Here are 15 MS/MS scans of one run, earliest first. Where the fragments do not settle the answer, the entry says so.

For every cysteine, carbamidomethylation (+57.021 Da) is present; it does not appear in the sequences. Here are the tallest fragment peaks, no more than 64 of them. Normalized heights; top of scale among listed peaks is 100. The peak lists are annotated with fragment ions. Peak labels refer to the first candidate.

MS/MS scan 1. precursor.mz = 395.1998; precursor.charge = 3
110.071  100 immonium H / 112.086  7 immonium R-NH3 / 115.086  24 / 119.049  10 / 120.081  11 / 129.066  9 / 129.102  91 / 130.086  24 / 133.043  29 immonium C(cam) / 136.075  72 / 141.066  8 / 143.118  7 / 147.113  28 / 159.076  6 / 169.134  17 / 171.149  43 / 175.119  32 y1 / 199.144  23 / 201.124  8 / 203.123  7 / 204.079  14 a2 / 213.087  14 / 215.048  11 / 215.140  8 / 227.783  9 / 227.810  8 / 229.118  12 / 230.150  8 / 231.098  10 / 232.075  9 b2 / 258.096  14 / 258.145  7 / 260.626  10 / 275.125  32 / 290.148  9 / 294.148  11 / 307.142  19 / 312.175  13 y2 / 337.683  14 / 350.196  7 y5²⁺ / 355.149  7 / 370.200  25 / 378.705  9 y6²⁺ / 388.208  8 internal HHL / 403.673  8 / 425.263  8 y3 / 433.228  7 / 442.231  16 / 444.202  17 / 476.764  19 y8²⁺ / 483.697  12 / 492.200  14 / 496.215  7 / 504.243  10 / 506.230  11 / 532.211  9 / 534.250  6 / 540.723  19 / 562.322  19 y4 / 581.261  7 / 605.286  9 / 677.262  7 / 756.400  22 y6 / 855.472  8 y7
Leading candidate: ACPVGHHLHR
Probability correct: 0.99
Mods: only the fixed ones
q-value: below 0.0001
Neutral mass: 1182.578 Da

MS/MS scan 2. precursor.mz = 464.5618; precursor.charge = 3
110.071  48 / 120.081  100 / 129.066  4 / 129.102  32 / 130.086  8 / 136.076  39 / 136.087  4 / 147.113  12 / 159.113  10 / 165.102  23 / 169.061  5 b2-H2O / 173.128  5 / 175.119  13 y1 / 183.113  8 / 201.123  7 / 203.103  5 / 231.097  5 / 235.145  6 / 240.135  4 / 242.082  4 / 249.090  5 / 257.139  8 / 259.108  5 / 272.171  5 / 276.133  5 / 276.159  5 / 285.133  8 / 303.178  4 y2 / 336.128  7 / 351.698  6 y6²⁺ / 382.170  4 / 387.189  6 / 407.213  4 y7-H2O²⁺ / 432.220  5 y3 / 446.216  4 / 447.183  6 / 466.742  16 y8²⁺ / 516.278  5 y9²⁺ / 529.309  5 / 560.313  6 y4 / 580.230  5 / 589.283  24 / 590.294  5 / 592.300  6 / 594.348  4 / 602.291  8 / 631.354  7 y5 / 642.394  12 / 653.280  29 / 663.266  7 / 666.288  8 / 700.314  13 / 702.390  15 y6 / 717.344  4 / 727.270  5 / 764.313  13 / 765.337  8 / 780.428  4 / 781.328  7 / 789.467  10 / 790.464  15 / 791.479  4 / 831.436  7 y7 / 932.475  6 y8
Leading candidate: EGSSVTEAAKEQR
Probability correct: 0.90
Mods: none
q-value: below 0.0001
Neutral mass: 1390.664 Da

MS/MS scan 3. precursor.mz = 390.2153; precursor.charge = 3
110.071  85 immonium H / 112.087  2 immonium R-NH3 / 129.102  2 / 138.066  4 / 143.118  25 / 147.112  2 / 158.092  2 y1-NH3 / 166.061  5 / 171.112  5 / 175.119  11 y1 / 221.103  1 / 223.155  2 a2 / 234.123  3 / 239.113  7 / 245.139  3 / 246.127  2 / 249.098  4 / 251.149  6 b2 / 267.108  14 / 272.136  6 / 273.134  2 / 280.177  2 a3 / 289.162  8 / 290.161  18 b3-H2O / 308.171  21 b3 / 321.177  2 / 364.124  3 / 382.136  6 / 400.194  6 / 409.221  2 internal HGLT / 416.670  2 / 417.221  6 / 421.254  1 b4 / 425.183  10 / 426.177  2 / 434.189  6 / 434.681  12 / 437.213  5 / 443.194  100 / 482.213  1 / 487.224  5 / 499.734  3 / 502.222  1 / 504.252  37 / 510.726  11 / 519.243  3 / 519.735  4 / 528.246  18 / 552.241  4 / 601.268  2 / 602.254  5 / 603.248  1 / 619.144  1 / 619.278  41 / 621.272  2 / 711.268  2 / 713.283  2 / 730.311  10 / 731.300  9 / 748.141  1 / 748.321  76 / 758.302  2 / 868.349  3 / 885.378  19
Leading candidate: IHGLTETIER
Probability correct: 0.80
Neutral mass: 1167.624 Da
Looks chimeric with: LGIHEDSQNR, charge 3, m/z 390.19; its peaks: b2 171.112, y2 289.162, y3 417.221, y4 504.252, y5 619.278, y6 748.321, y7 885.378

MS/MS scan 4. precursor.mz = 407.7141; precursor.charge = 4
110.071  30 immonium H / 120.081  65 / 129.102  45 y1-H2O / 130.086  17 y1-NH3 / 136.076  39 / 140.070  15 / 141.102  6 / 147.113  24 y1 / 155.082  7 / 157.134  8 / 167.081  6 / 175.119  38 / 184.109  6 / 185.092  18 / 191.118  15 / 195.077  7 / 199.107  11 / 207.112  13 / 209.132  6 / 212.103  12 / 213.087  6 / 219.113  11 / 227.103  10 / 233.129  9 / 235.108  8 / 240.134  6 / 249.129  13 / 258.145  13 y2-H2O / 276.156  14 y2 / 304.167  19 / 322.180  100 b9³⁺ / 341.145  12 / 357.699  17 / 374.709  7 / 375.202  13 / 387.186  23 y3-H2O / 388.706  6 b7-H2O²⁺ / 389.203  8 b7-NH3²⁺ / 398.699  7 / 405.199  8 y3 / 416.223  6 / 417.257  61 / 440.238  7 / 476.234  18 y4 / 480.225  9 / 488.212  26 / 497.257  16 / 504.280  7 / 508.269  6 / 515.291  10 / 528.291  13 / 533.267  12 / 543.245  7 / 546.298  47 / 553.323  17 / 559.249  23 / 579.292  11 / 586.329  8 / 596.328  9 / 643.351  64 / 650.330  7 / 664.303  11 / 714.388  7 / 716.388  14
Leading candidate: QASKEHLLGSTAEEK
Probability correct: 0.90
Mods: none
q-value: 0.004
Neutral mass: 1626.827 Da

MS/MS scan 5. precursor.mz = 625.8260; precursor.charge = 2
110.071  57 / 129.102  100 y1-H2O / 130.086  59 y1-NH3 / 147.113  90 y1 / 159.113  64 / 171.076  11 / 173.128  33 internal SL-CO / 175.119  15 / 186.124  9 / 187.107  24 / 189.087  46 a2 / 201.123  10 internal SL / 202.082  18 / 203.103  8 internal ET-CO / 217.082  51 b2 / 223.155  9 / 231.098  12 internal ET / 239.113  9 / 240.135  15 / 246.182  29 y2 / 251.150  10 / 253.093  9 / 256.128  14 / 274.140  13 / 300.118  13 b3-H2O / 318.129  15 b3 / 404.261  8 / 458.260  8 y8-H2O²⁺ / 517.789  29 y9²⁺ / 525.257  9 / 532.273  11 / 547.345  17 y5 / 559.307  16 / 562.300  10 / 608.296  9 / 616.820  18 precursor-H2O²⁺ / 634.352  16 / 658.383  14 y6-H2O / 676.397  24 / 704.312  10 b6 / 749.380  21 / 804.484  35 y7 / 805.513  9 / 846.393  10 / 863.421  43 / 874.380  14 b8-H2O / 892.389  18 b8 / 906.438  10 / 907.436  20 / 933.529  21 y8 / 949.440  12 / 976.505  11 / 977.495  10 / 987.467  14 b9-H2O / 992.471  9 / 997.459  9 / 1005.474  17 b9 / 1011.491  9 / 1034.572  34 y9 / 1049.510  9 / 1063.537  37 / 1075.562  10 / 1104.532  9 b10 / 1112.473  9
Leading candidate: SETEKETSLVK
Probability correct: 0.99
Mods: none
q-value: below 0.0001
Neutral mass: 1249.637 Da

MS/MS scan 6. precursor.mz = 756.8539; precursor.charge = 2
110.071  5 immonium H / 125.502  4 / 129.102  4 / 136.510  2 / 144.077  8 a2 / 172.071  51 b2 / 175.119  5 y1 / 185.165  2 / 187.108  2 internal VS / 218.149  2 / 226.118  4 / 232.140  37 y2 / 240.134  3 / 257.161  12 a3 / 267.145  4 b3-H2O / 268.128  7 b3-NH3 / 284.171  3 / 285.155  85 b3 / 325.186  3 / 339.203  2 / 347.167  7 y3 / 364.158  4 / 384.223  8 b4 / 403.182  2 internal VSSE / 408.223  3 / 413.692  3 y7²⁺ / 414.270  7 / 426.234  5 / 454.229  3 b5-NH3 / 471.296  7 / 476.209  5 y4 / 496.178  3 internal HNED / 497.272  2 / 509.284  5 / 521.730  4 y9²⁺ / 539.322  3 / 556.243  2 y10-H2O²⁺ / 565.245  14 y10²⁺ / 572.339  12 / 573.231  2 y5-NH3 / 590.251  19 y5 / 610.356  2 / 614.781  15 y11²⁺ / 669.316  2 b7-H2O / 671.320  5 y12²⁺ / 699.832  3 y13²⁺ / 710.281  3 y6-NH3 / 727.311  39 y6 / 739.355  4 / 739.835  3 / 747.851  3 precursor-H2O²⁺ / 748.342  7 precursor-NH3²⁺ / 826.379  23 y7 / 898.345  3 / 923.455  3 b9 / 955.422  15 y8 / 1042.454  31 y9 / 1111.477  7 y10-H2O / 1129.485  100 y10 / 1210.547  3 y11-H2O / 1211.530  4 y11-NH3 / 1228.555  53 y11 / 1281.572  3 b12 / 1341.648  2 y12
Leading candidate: NGLVSSEVHNEDGR
Probability correct: 0.99
Mods: none
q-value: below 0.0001
Neutral mass: 1511.693 Da

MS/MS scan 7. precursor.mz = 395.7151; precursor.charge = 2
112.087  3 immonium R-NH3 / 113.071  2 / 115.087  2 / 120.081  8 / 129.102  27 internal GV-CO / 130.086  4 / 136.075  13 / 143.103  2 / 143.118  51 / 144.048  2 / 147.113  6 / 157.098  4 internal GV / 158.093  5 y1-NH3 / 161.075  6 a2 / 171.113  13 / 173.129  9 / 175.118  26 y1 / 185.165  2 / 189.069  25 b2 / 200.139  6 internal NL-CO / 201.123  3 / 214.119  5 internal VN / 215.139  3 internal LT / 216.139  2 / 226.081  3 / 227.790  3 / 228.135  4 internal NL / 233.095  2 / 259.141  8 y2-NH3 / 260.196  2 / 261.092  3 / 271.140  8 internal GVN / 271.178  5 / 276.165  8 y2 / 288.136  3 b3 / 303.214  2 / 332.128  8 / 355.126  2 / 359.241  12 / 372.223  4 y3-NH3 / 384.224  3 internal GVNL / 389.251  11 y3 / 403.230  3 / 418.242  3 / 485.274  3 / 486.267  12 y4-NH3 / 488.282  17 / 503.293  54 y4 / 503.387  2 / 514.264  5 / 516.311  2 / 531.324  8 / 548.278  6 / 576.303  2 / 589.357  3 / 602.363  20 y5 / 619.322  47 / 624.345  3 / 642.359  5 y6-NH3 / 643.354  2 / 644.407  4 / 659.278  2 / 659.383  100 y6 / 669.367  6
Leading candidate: MGVNLTR
Probability correct: 0.99
Mods: none
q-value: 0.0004
Neutral mass: 789.416 Da

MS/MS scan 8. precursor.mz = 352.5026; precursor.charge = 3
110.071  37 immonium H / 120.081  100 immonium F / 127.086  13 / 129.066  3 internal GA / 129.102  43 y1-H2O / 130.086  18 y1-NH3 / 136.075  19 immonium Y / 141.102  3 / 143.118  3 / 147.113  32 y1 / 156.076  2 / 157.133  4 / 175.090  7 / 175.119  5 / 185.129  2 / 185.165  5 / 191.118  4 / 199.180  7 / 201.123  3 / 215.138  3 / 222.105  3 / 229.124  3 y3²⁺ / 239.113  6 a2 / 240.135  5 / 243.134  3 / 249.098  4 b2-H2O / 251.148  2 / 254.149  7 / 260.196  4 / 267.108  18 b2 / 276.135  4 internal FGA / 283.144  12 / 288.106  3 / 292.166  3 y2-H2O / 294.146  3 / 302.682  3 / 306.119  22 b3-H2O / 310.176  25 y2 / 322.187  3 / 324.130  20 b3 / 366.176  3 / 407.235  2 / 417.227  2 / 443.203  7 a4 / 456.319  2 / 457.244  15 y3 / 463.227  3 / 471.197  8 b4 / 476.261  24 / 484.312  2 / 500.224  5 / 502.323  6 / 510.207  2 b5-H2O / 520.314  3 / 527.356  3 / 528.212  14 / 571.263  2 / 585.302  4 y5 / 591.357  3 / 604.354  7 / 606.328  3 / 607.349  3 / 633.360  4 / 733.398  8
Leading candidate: HEGFGAFYK
Probability correct: 0.99
Mods: none
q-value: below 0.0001
Neutral mass: 1054.486 Da

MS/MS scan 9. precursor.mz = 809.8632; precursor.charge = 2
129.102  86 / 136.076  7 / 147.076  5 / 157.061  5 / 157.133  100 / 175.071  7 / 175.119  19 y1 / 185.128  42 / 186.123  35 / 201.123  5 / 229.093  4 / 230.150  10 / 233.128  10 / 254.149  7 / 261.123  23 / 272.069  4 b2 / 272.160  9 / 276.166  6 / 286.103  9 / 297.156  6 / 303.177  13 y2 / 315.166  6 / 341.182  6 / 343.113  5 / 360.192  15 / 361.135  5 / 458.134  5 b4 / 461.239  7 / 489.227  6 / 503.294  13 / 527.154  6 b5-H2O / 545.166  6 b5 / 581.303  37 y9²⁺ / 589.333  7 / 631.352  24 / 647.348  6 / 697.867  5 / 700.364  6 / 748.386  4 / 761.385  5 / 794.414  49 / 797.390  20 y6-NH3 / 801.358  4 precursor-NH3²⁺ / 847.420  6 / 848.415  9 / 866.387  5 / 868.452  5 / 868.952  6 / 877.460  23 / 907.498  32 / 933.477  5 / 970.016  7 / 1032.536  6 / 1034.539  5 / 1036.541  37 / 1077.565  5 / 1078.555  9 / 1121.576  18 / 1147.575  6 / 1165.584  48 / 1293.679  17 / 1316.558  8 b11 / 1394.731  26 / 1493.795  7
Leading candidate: (pyro)-QCADSFIPREEQR
Probability correct: 0.90
Mods: cyclisation to pyroglutamate on the N-terminus
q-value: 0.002
Neutral mass: 1617.712 Da
Looks chimeric with: ALSSEGKPYVTKEELYQNLTR, charge 3, m/z 809.42; its peaks: b2 185.128, b3 272.160, y2 276.166, y4 503.294, y5 631.352, y6 794.414, y7 907.498, b10 1032.536, y8 1036.541, y9 1165.584, y10 1293.679, y11 1394.731, y12 1493.795

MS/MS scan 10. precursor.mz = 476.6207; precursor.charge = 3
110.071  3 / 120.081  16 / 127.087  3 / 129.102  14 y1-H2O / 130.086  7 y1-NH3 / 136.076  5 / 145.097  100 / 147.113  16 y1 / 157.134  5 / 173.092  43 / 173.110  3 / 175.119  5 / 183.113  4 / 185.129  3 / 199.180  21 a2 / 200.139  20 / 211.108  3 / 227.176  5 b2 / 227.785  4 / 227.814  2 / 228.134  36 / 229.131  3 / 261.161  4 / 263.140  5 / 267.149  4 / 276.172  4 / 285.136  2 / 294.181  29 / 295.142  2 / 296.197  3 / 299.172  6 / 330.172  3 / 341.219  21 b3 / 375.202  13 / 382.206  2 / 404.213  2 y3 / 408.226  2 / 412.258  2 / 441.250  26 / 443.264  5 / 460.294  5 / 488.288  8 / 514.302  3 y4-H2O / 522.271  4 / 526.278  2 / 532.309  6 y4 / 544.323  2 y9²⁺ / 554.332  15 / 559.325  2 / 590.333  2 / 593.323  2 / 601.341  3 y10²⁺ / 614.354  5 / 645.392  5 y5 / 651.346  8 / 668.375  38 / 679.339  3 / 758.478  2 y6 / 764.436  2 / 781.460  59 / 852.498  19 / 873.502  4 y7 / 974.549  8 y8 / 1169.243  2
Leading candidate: LINLTDILKQEK
Probability correct: 0.99
Mods: none
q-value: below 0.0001
Neutral mass: 1426.840 Da
Looks chimeric with: TALNLFFK, charge 2, m/z 477.28; its peaks: b2 173.092, y2 294.181, y3 441.250, y4 554.332, y5 668.375, y6 781.460, y7 852.498

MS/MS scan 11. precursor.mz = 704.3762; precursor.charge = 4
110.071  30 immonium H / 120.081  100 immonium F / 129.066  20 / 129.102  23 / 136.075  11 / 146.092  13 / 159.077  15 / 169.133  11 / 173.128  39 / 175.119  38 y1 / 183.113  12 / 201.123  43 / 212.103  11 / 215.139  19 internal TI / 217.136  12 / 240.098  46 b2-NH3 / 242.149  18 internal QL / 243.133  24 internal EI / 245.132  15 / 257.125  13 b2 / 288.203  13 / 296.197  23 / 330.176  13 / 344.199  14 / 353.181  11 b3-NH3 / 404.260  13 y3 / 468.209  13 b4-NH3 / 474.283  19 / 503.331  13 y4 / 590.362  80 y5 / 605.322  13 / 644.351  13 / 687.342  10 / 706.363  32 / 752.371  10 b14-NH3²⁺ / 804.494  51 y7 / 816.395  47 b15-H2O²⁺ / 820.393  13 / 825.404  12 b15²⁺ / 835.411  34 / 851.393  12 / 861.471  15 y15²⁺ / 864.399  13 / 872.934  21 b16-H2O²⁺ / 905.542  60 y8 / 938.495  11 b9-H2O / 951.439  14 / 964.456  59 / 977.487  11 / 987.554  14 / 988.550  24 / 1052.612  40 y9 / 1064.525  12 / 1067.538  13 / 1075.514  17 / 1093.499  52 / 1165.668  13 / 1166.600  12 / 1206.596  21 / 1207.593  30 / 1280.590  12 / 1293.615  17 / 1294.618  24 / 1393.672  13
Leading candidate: QQLDSTIGIHPVCAEIFTTLSVTKR
Probability correct: 0.90
Mods: only the fixed ones
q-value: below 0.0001
Neutral mass: 2813.476 Da
Looks chimeric with: LSLEEETMWLR, charge 2, m/z 703.85; its peaks: b2 201.123, y2 288.203, y3 474.283, y4 605.322, y6 835.411, y7 964.456, y8 1093.499, y10 1293.615

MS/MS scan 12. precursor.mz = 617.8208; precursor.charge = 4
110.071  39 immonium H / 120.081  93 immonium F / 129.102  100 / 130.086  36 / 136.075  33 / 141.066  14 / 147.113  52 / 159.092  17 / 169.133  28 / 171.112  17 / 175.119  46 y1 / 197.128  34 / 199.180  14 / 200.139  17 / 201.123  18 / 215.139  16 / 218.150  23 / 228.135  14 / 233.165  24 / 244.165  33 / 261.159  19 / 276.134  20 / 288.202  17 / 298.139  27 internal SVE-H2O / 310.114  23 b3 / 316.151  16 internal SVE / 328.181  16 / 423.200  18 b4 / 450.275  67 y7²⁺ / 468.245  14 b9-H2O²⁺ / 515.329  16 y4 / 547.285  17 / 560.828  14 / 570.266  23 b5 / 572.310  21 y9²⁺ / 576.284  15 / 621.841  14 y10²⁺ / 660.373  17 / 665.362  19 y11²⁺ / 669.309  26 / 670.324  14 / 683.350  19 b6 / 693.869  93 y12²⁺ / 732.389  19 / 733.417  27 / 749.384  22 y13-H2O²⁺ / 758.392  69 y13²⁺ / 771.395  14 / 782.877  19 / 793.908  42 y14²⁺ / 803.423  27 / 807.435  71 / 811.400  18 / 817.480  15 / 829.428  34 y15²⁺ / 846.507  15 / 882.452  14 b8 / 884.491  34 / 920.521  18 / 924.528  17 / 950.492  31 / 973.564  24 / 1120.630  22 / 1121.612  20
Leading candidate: GDHIFLQAAEGSVEDIRDIVQR
Probability correct: 0.99
Mods: none
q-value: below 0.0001
Neutral mass: 2467.254 Da

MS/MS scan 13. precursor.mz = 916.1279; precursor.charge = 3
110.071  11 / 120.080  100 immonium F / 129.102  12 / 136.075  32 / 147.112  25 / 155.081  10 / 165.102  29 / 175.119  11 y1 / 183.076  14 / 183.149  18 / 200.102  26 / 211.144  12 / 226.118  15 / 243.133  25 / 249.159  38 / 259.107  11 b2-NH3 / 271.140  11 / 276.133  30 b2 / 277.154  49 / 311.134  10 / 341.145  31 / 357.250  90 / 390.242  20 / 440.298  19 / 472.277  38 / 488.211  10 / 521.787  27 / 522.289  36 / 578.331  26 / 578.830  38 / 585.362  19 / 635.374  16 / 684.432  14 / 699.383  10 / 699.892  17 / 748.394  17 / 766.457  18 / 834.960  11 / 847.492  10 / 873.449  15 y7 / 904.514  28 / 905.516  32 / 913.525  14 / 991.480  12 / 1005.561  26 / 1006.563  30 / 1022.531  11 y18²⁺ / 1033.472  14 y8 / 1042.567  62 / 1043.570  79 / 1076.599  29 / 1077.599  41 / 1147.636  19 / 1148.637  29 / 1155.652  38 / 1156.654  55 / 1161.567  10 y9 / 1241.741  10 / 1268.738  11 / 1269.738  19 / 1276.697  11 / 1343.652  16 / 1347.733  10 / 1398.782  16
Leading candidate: FQADLQTAVVVANDIKCEAQQELR
Probability correct: 0.90
Mods: only the fixed ones
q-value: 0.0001
Neutral mass: 2745.362 Da
Looks chimeric with: GIIRPGTAFELLEAQAATGYVIDPIK, charge 3, m/z 915.17; its peaks: y1 147.112, y3 357.250, b4 440.298, y4 472.277, y5 585.362, y6 684.432, b8 766.457, y7 847.492, y8 904.514, b9 913.525, y9 1005.561, b10 1042.567, y10 1076.599, y11 1147.636, b11 1155.652, b12 1268.738

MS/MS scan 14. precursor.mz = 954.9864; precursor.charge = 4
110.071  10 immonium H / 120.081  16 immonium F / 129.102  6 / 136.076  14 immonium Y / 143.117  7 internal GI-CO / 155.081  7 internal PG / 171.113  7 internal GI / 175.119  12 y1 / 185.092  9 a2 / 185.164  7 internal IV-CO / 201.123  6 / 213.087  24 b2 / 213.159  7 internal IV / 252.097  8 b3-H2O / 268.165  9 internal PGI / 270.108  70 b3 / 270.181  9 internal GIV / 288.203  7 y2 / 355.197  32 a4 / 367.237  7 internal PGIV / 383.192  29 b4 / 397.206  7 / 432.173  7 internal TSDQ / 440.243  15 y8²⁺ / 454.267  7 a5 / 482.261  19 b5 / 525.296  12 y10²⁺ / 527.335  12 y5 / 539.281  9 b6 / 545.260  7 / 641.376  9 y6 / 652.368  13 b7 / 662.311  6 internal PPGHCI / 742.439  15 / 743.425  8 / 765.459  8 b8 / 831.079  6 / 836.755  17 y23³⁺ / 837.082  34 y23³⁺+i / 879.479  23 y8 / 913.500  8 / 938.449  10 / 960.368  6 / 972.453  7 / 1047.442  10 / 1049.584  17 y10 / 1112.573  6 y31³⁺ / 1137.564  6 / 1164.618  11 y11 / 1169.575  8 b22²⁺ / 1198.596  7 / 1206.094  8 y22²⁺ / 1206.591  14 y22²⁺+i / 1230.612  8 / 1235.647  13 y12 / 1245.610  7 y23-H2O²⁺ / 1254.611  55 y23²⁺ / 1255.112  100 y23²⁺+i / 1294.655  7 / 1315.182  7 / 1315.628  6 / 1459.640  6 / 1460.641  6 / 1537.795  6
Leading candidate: DPGIVGLLTSDQLPPGHCIFYGMIADGIHTNPAALR
Probability correct: 0.99
Mods: only the fixed ones
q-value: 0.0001
Neutral mass: 3815.916 Da

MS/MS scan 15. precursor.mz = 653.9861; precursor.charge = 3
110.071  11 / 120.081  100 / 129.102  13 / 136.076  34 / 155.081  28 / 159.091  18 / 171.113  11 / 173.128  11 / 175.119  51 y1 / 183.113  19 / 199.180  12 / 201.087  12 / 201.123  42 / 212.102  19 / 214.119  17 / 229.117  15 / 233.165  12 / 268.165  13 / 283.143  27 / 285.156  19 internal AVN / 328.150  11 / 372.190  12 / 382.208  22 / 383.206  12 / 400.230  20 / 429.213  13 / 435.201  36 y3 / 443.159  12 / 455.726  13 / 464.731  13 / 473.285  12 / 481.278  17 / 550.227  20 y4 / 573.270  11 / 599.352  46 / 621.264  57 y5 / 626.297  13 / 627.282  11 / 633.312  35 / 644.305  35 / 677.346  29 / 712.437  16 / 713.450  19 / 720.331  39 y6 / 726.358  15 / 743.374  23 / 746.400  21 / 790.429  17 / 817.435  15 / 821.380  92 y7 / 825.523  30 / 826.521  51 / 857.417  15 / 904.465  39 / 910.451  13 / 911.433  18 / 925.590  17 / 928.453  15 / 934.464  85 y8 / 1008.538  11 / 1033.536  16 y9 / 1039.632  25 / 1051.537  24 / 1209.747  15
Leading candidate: (pyro)-QM(ox)AEIAVNAVLTVADMER
Probability correct: 0.90
Mods: cyclisation to pyroglutamate on the N-terminus and oxidation on M2
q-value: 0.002
Neutral mass: 1958.936 Da

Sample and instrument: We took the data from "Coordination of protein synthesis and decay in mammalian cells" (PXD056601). The sample was sourced from Mus musculus. Peptides were produced with trypsin as the protease. Acquisition: HCD on Orbitrap Exploris 480.